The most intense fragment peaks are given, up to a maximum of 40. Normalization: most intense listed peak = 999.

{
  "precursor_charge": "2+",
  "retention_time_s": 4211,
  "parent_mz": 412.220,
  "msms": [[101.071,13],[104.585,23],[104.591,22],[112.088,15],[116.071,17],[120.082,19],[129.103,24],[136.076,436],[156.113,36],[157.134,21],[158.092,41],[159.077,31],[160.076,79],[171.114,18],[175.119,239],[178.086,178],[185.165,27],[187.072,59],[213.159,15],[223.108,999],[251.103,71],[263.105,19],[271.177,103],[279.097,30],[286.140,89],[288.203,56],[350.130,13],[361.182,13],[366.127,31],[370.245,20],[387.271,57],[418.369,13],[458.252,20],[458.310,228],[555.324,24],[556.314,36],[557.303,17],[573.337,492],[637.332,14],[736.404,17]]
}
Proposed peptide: SYDAVIR, probability 0.99
Modifications: none
Formula: C36H58N10O12
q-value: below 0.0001
From protein: 2-isopropylmalate synthase (leuA, A0ABR4RF75)
Position in protein: 373-379
Organism: Bordetella bronchiseptica
Neutral mass: 822.425 Da
What each peak is:
- immonium R-NH3, 112.088
- immonium Y, 136.076
- y(1)-NH3, 158.092
- int(DA-CO), 159.077
- int(AV), 171.114
- y(1), 175.119
- int(VI-CO), 185.165
- int(DA), 187.072
- int(VI), 213.159
- a(2), 223.108
- b(2), 251.103
- y(2)-NH3, 271.177
- int(YD), 279.097
- int(DAV), 286.140
- y(2), 288.203
- b(3), 366.127
- y(3)-NH3, 370.245
- y(3), 387.271
- y(4), 458.310
- y(5)-H2O, 555.324
- y(5)-NH3, 556.314
- y(5), 573.337
- y(6), 736.404

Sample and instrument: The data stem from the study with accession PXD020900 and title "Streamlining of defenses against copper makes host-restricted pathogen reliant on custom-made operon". The sample originates from Bordetella bronchiseptica. Cleavage enzyme: trypsin. The mass spectrometer was Q Exactive.